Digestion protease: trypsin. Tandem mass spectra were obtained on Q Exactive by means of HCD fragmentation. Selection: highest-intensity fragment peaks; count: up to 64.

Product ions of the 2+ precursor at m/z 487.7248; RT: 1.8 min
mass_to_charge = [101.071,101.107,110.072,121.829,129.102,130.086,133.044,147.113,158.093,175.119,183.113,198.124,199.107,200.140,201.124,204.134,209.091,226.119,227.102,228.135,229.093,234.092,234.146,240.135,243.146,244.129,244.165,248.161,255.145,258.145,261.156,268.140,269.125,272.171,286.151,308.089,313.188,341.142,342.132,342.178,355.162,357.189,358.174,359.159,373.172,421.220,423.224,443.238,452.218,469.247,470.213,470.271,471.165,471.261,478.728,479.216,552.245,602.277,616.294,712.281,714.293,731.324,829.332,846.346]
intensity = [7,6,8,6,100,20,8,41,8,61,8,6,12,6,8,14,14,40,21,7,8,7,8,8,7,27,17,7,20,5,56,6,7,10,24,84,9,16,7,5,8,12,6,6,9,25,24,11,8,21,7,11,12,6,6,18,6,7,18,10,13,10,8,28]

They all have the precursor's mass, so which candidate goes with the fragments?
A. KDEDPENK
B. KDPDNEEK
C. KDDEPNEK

A - KDEDPENK.

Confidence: secure
Fragment assignments: y1-H2O at 129.102 | y2 at 261.156 | y1 at 147.113 | b2-H2O at 226.119 | y7 at 846.346 | b2 at 244.129 | b2-NH3 at 227.102 | y1-NH3 at 130.086 | precursor-NH3(2+) at 479.216 | b6 at 714.293 | y6 at 731.324 | b3 at 373.172 | b3-H2O at 355.162 | int. EDP at 342.132 | y5 at 602.277 | y2-H2O at 243.146 | a1 at 101.107